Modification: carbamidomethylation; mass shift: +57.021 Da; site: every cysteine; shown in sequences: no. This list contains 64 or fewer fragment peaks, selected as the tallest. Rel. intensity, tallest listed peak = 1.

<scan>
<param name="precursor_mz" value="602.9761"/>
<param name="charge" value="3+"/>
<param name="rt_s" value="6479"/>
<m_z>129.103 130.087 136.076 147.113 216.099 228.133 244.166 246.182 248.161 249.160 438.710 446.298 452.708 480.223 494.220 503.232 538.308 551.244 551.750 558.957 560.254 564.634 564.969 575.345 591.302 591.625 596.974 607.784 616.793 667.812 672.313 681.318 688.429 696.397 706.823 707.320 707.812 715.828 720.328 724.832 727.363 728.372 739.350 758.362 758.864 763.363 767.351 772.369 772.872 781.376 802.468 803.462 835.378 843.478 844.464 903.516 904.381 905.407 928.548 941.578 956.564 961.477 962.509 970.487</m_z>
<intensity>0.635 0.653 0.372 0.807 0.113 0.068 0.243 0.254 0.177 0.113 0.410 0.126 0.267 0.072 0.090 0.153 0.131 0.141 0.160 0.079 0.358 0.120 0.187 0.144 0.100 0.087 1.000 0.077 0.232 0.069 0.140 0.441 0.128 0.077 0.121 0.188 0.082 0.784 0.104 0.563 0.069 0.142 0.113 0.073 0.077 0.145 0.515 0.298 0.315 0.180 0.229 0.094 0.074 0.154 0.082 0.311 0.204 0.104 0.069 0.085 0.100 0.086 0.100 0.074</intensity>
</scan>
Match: DNYRFAHTNIESLVK (prob. 99%)
Chemical formula: C80H123N23O25; Calculated monoisotopic mass: 1805.9060 Da; Error: +0.2 ppm; Intensity explained: 71%; Neutral mass: 1805.906 Da
Identified fragments:
| m/z | ion |
|---|---|
| 596.974 | parent-H2O+++ |
| 147.113 | y1 |
| 715.828 | b12-H2O++ |
| 130.087 | y1-NH3 |
| 129.103 | y1-H2O |
| 724.832 | b12++ |
| 767.351 | b6 |
| 681.318 | b11++ |
| 136.076 | Imm-Y |
| 560.254 | b9++ |
| 772.872 | b13-H2O++ 13C |
| 903.516 | y8 |
| 772.369 | b13-H2O++ |
| 452.708 | b7++ |
| 246.182 | y2 |
| 616.793 | b10++ |
| 802.468 | y7 |
| 564.969 | y14+++ 13C |
| 781.376 | b13++ |
| 551.750 | b9-H2O++ 13C |
| 503.232 | b8++ |
| 575.345 | y5 |
| 551.244 | b9-H2O++ |
| 672.313 | b11-H2O++ |
| 688.429 | y6 |
| 446.298 | y4 |
| 564.634 | y14+++ |
| 739.350 | a6 |
| 216.099 | internal-TN |
| 228.133 | internal-NI |

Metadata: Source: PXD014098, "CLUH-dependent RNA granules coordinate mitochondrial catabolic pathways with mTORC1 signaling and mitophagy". The biological material was derived from Mus musculus. The study asks how the mRNA-binding protein CLUH organises mitochondrial metabolism in liver cells in response to nutrients. Label-free proteomics compared primary hepatocytes from liver-specific Cluh knockout mice and wild-type littermates, under basal glucose-rich medium and after 2 h of HBSS starvation. The sample: material: primary hepatocytes; genotype: liver-specific Cluh knockout. The digest was prepared with trypsin. Instrument = Q Exactive; fragmentation = HCD.